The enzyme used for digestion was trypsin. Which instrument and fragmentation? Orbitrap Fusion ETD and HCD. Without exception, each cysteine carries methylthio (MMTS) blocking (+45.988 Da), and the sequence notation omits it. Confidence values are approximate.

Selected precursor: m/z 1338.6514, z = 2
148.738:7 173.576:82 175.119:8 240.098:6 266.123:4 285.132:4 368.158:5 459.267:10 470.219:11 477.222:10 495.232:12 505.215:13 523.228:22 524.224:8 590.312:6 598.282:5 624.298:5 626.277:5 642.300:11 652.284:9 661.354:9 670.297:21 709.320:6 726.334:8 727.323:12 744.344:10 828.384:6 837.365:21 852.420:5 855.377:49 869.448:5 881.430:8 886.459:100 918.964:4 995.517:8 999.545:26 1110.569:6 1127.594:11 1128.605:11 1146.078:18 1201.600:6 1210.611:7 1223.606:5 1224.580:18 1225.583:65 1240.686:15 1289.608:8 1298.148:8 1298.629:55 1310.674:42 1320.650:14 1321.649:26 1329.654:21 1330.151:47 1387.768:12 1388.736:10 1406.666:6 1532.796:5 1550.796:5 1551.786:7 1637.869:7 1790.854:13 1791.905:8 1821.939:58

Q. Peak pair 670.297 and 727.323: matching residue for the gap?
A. That is a gap of 57.026, so it matches glycine (G) (residue mass 57.021).

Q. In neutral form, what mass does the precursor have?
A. Applying (m/z − 1.00728) × 2 yields 2675.288 Da.

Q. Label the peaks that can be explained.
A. 175.12 y1, 240.10 b2-H2O, 368.16 b3-H2O, 459.27 y4, 470.22 internal QHFG, 495.23 a4, 505.22 b4-H2O, 523.23 b4, 590.31 y5, 642.30 a5, 652.28 b5-H2O, 661.35 y6, 670.30 b5, 727.32 b6, 837.37 b7-H2O, 855.38 b7, 886.46 y8, 999.55 y9, 1110.57 y10-NH3, 1127.59 y10, 1128.61 y10+i, 1146.08 y20^2, 1201.60 y21-NH3^2, 1240.69 y11, 1329.65 precursor-H2O^2, 1330.15 precursor-NH3^2, 1387.77 y12, 1550.80 y13, 1637.87 y14, 1790.85 b15, 1821.94 y16

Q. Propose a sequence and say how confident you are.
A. EQQHFGQPSSYFLQLPQAMGLNR
Estimated confidence: 99%

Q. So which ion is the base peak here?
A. Identity of m/z 886.459: y8 - the last 8 residues (PQAMGLNR), charge 1+.

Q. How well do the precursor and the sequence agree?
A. The calculated value is m/z 1338.6530, and the resulting error is -1.2 ppm.

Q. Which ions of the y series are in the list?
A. y1, y4, y5, y6, y8, y9, y10, y11, y12, y13, y14, y16 and y20.